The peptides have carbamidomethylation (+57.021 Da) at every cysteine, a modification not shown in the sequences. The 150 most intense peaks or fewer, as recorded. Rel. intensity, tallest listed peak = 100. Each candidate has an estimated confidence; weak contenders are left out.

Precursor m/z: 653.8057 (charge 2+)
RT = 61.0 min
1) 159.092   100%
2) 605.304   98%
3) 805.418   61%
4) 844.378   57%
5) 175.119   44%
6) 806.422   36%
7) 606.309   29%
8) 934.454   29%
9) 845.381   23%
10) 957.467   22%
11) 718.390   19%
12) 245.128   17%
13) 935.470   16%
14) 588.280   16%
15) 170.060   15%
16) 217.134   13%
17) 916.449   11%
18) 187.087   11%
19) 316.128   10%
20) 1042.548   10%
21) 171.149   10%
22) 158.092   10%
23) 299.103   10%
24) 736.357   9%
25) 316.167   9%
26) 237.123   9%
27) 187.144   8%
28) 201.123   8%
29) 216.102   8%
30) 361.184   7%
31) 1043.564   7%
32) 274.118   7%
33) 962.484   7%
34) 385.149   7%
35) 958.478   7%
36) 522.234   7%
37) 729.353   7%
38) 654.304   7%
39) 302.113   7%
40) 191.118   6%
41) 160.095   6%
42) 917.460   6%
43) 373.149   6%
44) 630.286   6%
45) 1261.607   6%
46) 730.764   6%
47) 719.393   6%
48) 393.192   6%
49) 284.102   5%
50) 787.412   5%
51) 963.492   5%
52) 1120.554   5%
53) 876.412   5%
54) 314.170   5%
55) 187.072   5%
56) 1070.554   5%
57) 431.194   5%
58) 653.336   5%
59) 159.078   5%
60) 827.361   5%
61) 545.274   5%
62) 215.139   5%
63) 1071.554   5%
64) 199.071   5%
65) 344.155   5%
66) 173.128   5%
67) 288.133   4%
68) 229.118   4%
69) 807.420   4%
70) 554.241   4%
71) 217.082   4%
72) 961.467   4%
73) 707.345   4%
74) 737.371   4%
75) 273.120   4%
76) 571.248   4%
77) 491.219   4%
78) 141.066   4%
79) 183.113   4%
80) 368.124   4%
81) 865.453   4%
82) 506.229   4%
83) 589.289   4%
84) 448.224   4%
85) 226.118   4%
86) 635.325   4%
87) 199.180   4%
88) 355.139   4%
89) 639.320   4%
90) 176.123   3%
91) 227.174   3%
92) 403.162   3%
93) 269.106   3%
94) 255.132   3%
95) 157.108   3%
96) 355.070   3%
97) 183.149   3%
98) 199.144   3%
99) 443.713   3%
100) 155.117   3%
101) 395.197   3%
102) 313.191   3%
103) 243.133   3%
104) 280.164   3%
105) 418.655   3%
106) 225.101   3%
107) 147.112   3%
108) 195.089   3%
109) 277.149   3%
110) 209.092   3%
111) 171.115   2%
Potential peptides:
- ADWESLPFADR: high
Modifications: none
Formula: C59H83N15O19
Calculated monoisotopic mass: 1305.5990 Da
Mass error: -1.6 ppm
Matched intensity: 59%
Source protein: Multifunctional fusion protein (MMYC01_202841, A0A175W9Z4)
Position in protein: 133-143
Protein's organism: Madurella mycetomatis
Stretches of unproven order: A1-D2, P7-F8, A9-D10
What each peak is:
mz,ion
159.092,imm W
605.304,y5
805.418,y7
175.119,y1
806.422,y7 13C
606.309,y5 13C
934.454,y8
718.390,y6
245.128,PF internal
588.280,y5-NH3
217.134,PF-CO internal
916.449,y8-H2O
316.128,WE internal
158.092,y1-NH3
316.167,PFA internal
201.123,SL internal
361.184,y3
274.118,DW-CO internal
385.149,WES-H2O internal
302.113,DW internal
160.095,imm W 13C
917.460,y8-H2O 13C
373.149,b3
719.393,y6 13C
787.412,y7-H2O
1120.554,y9
187.072,b2
431.194,PFAD internal
159.078,a2
199.071,ES-H2O internal
344.155,y3-NH3
173.128,SL-CO internal
288.133,WE-CO internal
807.420,y7 13C2
217.082,ES internal
273.120,y2-NH3
491.219,y4-NH3
183.113,SL-H2O internal
355.139,b3-H2O
176.123,y1 13C
403.162,WES internal
157.108,y1-H2O

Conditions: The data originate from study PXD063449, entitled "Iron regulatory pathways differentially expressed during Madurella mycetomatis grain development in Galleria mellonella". Species: Madurella mycetomatis. The sample: strain: MM55; material: mycelia; treatment: iron limitation; time: 7 days; medium: iron-deplete yeast nitrogen base with glucose and glutamine, pH 6.5; extract: SDS lysate, FASP tryptic digest. Enzyme used for proteolysis: trypsin. Instrument: Q Exactive, HCD.